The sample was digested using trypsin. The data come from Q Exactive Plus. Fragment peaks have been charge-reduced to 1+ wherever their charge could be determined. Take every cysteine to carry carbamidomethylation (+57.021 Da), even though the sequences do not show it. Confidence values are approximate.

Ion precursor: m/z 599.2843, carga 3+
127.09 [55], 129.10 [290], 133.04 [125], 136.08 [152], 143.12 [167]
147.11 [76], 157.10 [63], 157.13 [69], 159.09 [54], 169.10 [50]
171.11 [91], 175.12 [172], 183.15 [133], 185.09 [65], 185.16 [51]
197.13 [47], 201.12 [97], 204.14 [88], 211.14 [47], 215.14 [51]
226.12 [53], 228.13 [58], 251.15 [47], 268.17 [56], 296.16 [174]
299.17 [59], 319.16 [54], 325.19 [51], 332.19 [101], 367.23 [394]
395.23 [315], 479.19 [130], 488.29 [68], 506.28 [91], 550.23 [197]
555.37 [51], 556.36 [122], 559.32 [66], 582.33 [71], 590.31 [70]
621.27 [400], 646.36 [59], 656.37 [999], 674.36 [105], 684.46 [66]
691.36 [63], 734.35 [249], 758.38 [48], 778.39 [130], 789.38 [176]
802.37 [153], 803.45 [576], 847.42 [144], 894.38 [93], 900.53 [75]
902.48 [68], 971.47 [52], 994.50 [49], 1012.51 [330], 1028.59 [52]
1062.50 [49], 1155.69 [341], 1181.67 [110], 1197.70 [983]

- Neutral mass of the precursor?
  The expression (m/z − 1.00728) × 3 evaluates to 1794.831 Da.

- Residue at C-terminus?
  Lysine, written K.

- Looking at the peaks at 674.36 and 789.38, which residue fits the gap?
  For a gap of 115.02, the match is aspartate (D), with residue mass 115.03.

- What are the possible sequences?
  MKSDLVDLCLAACDGK
Reliability: firm, 99%
Other contenders: none close

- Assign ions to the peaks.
  129.10,y1-H2O
133.04,C(cam) immonium
147.11,y1
204.14,y2
319.16,y3
479.19,y4
550.23,y5
621.27,y6
646.36,a6
674.36,b6
734.35,y7
789.38,b7
894.38,y8
1062.50,b9

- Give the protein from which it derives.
  Phosphoribosylamine--glycine ligase (purD, A0A427KF60), residues 303 to 318.

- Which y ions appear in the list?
  y1, y2, y3, y4, y5, y6, y7 and y8.

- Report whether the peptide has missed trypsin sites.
  The sequence shows 1: after K2.